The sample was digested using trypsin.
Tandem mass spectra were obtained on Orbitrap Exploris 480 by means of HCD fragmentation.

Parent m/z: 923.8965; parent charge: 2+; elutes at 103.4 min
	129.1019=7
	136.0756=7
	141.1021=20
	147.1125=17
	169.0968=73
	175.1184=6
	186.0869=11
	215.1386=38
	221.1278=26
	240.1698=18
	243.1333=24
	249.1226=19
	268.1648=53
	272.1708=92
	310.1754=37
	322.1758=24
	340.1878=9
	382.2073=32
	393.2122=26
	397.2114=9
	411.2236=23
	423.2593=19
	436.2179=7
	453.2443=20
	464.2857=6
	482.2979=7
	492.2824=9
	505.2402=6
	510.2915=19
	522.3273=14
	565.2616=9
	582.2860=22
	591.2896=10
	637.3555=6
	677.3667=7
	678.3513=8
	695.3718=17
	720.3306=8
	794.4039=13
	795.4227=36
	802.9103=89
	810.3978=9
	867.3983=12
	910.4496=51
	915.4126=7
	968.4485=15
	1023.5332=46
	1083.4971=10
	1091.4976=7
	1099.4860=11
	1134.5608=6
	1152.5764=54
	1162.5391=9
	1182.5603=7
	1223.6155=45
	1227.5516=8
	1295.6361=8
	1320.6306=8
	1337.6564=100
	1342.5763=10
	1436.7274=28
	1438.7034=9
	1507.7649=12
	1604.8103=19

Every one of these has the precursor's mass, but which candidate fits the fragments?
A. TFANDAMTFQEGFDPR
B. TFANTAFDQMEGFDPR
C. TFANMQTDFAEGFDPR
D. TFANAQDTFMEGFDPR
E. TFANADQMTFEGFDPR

Result: E, TFANADQMTFEGFDPR. The matched b and y ions number 6 for A, 5 for B, 5 for C, 8 for D and 11 for E.

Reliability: high, 90%
Peak annotations: 175.1184 y1, 272.1708 y2, 591.2896 y5, 720.3306 y6, 867.3983 y7, 968.4485 y8, 1099.4860 y9, 1227.5516 y10, 1342.5763 y11, 249.1226 b2, 505.2402 b5, 221.1278 a2
Likely co-fragmented peptide: ELPAVNAEIDGTDVIYK (2+, m/z 923.97): 147.1125 y1, 243.1333 b2, 310.1754 y2, 340.1878 b3, 411.2236 b4, 423.2593 y3, 510.2915 b5, 522.3273 y4, 637.3555 y5, 695.3718 b7, 795.4227 y7, 910.4496 y8, 1023.5332 y9, 1152.5764 y10, 1223.6155 y11, 1337.6564 y12, 1436.7274 y13, 1507.7649 y14, 1604.8103 y15